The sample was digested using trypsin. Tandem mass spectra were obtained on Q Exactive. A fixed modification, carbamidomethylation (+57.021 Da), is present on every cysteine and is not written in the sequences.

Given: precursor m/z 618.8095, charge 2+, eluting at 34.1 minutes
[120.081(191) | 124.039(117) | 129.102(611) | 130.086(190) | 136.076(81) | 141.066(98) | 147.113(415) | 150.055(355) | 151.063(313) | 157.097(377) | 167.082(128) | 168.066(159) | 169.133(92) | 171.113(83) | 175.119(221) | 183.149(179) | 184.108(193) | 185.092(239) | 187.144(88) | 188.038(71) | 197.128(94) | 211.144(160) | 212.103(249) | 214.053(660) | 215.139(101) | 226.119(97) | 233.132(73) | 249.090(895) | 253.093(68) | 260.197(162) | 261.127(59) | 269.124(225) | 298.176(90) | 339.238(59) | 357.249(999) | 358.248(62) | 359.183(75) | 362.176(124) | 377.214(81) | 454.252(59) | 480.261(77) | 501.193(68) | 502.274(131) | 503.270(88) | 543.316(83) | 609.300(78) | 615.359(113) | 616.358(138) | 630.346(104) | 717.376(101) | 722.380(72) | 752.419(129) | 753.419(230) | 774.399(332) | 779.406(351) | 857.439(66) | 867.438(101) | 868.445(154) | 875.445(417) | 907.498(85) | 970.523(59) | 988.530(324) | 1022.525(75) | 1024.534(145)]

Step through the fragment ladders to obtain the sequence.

The neutral mass of the precursor (m/z 618.8095, 2+) is 1235.604 Da.

For the y series, read from the C-terminus and start from water plus a proton (19.018):
y1 147.113: +128.095 = K
y2 260.197: +113.084 = L/I
y3 357.249: +97.052 = P
y? 543.316: +186.067 = a gap, perhaps W, or A + D, or E + G
y? 630.346: +87.030 = S
y? 717.376: +87.030 = S
y? 774.399: +57.023 = G
y? 875.445: +101.046 = T
y? 988.530: +113.085 = L/I
From the final y ion to the full peptide (MH+): 248.08 = a gap, perhaps M(+15.99) + T

b ions read from the N-terminal end; the starting point is a proton (1.007):
b2 249.090: +248.083 = a gap, perhaps M(+15.99) + T
b3 362.176: +113.086 = L/I

What the steps support is <gap 248.083>LTGSS<gap 186.067>PLK; they leave the rest open. Each L may be isoleucine.

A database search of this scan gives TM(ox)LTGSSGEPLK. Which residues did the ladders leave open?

248.083 = TM(ox) (calculated 248.083)
186.067 = GE (calculated 186.064)
Its calculated mass is 1235.607 Da, and the precursor gives 1235.604.

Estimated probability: 99%
Assigned peaks:
m/z 147.113: y(1)
m/z 260.197: y(2)
m/z 357.249: y(3)
m/z 543.316: y(5)
m/z 630.346: y(6)
m/z 717.376: y(7)
m/z 774.399: y(8)
m/z 875.445: y(9)
m/z 988.530: y(10)
m/z 249.090: b(2)
m/z 362.176: b(3)
m/z 129.102: y(1)-H2O
m/z 130.086: y(1)-NH3
m/z 339.238: y(3)-H2O
m/z 857.439: y(9)-H2O
m/z 970.523: y(10)-H2O
m/z 185.092: b(2)-CH4SO
m/z 298.176: b(3)-CH4SO